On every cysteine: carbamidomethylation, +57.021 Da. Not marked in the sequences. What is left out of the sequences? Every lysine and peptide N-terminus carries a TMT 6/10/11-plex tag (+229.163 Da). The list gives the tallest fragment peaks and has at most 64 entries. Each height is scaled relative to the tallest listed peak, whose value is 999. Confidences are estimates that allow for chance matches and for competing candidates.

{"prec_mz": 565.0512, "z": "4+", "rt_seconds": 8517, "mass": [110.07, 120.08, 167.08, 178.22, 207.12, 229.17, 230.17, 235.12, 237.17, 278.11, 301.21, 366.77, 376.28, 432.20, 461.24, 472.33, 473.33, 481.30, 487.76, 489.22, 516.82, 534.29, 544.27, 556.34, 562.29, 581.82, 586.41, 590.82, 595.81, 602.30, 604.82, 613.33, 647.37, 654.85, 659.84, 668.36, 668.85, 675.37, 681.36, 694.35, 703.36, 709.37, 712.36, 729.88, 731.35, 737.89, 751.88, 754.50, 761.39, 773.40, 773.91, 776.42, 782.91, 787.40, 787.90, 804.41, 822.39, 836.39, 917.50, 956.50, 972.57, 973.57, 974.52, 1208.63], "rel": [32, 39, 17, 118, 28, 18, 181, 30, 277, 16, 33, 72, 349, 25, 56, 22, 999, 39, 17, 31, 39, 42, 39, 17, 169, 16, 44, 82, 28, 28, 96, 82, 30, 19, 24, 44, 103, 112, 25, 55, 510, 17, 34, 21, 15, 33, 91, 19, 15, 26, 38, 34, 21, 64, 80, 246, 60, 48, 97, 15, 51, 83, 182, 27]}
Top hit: ACTLELGPHQS(ph)PALPK
Match probability: 0.99
Modified residues: phosphorylation on S11
Calculated monoisotopic mass: 2256.1743 Da
Precursor mass error: +0.6 ppm
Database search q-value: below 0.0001
Organism: Mus musculus
Precursor neutral mass: 2256.176 Da
Order not fixed by the main ion series: P8-H9, P12-A13
Peak labels: 473.33 is y2; 703.36 is b11-H3PO4++; 376.28 is y1; 237.17 is y2++; 804.41 is b5; 974.52 is b7; 230.17 is whole tag; 562.29 is b3; 675.37 is b4; 668.85 is b10++; 917.50 is b6; 604.82 is b9++; 751.88 is b12-H3PO4++; 787.90 is b13-H3PO4++ isotope; 787.40 is b13-H3PO4++; 461.24 is b2; 836.39 is b13++; 586.41 is y3; 534.29 is a3; 544.27 is b3-H2O; 776.42 is a5; 301.21 is b1; 110.07 is H immonium; 647.37 is a4; 235.12 is int(PH); 595.81 is b9-H2O++; 207.12 is int(PH-CO); 1208.63 is b9; 659.84 is b10-H2O++; 782.91 is y12-H2O++; 754.50 is y5; 956.50 is b7-H2O

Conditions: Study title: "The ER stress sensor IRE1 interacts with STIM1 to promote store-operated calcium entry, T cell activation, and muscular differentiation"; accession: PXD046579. organism=Mus musculus. Conditions of this sample: strain: mouse embryonic fibroblasts; material: cells; medium: 25 mM glucose medium; extract: Fe-NTA phosphopeptide enrichment; mixed genotypes: IRE1 knockout and IRE1 knockout with IRE1-HA re-expression. Digestion of the proteins employed trypsin. The measurements used Orbitrap Fusion Lumos as the mass spectrometer and HCD for fragmentation.